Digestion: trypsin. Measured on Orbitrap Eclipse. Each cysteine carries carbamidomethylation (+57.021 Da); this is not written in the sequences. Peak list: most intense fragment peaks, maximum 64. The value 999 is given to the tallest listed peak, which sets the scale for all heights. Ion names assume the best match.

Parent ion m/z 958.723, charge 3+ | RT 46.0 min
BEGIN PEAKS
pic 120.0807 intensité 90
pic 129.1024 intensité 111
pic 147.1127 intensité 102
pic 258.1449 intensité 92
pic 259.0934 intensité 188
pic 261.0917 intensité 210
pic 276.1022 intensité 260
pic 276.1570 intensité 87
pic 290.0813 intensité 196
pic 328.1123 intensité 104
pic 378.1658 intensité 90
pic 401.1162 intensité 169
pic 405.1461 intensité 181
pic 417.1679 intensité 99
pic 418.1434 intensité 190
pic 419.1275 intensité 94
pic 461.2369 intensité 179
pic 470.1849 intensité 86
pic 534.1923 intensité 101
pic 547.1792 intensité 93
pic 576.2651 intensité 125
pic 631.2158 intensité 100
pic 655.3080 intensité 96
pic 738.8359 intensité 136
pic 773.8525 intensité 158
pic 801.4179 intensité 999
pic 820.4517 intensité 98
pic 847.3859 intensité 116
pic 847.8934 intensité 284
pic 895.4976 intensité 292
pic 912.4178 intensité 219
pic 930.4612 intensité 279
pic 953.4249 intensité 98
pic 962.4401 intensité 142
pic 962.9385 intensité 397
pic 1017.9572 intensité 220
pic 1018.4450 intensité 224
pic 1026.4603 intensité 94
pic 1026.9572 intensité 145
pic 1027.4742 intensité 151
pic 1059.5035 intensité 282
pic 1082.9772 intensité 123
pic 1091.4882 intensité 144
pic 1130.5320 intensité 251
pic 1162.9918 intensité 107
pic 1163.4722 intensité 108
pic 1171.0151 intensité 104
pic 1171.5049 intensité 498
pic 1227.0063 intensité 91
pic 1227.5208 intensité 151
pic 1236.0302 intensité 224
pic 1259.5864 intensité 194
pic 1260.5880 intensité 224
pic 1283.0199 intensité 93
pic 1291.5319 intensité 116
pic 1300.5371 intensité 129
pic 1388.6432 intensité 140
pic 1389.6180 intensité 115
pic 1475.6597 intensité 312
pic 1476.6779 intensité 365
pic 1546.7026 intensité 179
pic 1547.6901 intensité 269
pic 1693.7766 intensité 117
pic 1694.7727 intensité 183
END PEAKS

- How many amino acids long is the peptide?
  25 residues long.

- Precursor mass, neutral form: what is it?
  The neutral mass is 2873.147 Da, from (m/z − 1.00728) × 3.

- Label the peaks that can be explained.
  147.11: y1+ +K, 276.16: y2+ +E, 461.24: y4+ +NA, 576.27: y5+ +D, 801.42: y7+ +PK, 930.46: y8+ +E, 1059.50: y9+ +E, 1130.53: y10+ +A, 1259.59: y11+ +E, 1388.64: y12+ +E, 1475.66: y13+ +S, 1546.70: y14+ +A, 773.85: y14++, 1693.78: y15+ +F, 847.39: y15++, 962.44: y17++ +TE, 1026.46: y18++ +Q, 1171.02: y20++ +CE, 276.10: b3+ +SGM, 405.15: b4+ +E, 534.19: b5+ +E, 129.10: y1-H2O+, 258.14: y2-H2O+, 953.42: y17-H2O++, 1017.96: y18-NH3++, 1227.01: y21-NH3++, 1291.53: y22-NH3++, 259.09: int EE, 261.09: int ME, 290.08: int EC, 378.17: int TEF, 401.12: int EEC-H2O, 417.17: int ASEE, 418.14: int CEQ, 419.13: int EEC, 655.31: int PKDNAE, 120.08: imm(F), 1026.96: y18++ isotope, 1260.59: y11+ isotope, 1694.77: y15+ isotope

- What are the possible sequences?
  SGMEECEQTEFASEEAEEPKDNAEK
Estimated confidence: 0.99

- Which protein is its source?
  Endonuclease/exonuclease/phosphatase family protein (TGME49_249030, A0A125YSS0), residues 340 to 364.

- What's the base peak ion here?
  The ion y7+ gives the peak at m/z 801.4179; it corresponds to the last 7 residues (PKDNAEK), charge 1+.

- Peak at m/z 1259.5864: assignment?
  The signal at m/z 1259.5864 corresponds to y11+, namely the last 11 residues (EAEEPKDNAEK), charge 1+.

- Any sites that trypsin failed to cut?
  1; cleavage was missed after K20.